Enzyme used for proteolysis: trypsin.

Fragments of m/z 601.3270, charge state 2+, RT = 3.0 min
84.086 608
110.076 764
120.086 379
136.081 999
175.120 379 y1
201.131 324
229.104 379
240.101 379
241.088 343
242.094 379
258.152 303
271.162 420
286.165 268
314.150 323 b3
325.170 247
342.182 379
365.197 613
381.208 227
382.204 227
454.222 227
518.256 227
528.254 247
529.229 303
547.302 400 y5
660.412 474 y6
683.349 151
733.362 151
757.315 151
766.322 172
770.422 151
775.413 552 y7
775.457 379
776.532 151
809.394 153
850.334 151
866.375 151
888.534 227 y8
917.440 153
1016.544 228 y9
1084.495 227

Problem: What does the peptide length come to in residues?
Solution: Peptide length = 11 residues.

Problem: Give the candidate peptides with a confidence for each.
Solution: ANQIDITGTIR
Assignment confidence: 0.99

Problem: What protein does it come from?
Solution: Autotransporter domain-containing protein (BCM300_00631, A0A238GV03, Helicobacter pylori), residues 987 to 997; the same sequence is also encoded elsewhere (other genes: 24).

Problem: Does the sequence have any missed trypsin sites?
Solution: No missed cleavages.